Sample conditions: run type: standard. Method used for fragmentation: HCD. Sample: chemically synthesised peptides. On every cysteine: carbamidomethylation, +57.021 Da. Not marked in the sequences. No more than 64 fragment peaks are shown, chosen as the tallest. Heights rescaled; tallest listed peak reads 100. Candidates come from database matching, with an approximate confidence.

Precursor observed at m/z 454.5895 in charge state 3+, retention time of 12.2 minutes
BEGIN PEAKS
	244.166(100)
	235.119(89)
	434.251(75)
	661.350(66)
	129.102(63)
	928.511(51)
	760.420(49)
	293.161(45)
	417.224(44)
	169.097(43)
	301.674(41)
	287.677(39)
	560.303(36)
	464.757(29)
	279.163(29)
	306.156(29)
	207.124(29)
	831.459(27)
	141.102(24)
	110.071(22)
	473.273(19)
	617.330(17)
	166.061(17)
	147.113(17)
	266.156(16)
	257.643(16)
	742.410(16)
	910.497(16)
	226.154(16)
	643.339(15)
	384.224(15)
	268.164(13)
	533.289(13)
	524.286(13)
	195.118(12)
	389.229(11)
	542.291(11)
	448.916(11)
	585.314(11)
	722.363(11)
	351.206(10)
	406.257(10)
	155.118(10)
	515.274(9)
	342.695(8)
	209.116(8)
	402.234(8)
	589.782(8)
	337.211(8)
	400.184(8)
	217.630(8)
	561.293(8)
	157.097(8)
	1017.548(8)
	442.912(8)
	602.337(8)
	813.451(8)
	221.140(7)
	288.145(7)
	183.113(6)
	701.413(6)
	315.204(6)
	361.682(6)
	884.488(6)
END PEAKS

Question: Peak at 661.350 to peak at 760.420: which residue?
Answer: The residue mass of valine (V) is 99.068, which matches the gap of 99.070.

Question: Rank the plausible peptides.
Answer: {"KAPHPAVTSAGTPK": "99%"}

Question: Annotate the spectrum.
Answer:
mz,ion
147.113,y1 +K
244.166,y2 +P
402.234,y4 +GT
473.273,y5 +A
560.303,y6 +S
661.350,y7 +T
760.420,y8 +V
831.459,y9 +A
928.511,y10 +P
464.757,y10^2
533.289,y11^2 +H
617.330,y13^2 +AP
434.251,b4
217.630,b4^2
266.156,b5^2 +P
602.337,b6 +A
301.674,b6^2
701.413,b7 +V
351.206,b7^2
1017.548,b11
129.102,y1-H2O
226.154,y2-H2O
384.224,y4-H2O
542.291,y6-H2O
643.339,y7-H2O
742.410,y8-H2O
813.451,y9-H2O
910.497,y10-H2O
524.286,y11-H2O^2
183.113,b2-NH3
417.224,b4-NH3
209.116,b4-NH3^2
257.643,b5-NH3^2
585.314,b6-NH3
293.161,b6-NH3^2
342.695,b7-NH3^2
406.257,a4
448.916,precursor-NH3^3
141.102,internal-AP-CO
169.097,internal-AP
207.124,internal-PH-CO
235.119,internal-PH
268.164,internal-PAV
306.156,internal-APH
110.071,H immonium

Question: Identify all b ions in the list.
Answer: b4, b5, b6, b7 and b11.